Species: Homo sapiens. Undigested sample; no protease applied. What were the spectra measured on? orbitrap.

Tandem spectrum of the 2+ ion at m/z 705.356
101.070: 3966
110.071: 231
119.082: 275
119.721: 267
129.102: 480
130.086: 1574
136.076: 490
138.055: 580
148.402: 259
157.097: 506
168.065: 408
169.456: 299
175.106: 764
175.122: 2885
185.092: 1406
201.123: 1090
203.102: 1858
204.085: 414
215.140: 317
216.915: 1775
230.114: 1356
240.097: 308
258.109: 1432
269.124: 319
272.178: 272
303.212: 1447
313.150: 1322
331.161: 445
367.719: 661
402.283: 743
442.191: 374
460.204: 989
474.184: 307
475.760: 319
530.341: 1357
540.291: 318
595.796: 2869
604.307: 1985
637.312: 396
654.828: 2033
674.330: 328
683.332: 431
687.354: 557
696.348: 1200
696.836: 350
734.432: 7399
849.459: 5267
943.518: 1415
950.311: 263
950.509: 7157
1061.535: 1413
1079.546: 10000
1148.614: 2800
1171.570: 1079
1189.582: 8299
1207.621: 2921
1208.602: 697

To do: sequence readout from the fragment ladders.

The precursor ion (m/z 705.356, charge 2+) has a neutral mass of 1408.697 Da.

y series, read from the C-terminus, starting from water plus a proton (19.018):
y1 175.122: +156.104 = R
y2 303.212: +128.090 = K
y3 402.283: +99.071 = V
y4 530.341: +128.058 = Q
y6 734.432: +204.091 = possibly F + G
y7 849.459: +115.027 = D
y8 950.509: +101.050 = T
y9 1079.546: +129.037 = E
y10 1207.621: +128.075 = Q
What remains between the final y ion and the whole peptide (MH+)? 202.08 = possibly A + M, or C + V, or T + T

In the b series, reading runs from the N-terminus and begins at a proton (1.007):
b2 203.102: +202.095 = possibly A + M, or C + V, or T + T
b3 331.161: +128.059 = Q
b4 460.204: +129.043 = E

From these steps alone: {202.095}QETD{204.091}QVKR.

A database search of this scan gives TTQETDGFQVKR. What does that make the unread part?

202.095: TT, 202.095 by calculation
204.091: GF, 204.090 by calculation
Whole peptide: calculated 1408.695 Da, measured 1408.697.

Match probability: 99%
Peak annotations: [(101.07, "imm. Q"), (175.11, "a2"), (175.12, "y1"), (185.09, "b2-H2O"), (203.10, "b2"), (230.11, "int TQ"), (240.10, "int QE-H2O"), (258.11, "int QE"), (303.21, "y2"), (313.15, "b3-H2O"), (331.16, "b3"), (367.72, "y6 2+"), (402.28, "y3"), (442.19, "b4-H2O"), (460.20, "b4"), (474.18, "int QETD"), (475.76, "y8 2+"), (530.34, "y4"), (595.80, "y10-NH3 2+"), (604.31, "y10 2+"), (654.83, "y11 2+"), (696.35, "prec-H2O 2+"), (696.84, "prec-NH3 2+"), (734.43, "y6"), (849.46, "y7"), (950.51, "y8"), (1061.54, "y9-H2O"), (1079.55, "y9"), (1207.62, "y10")]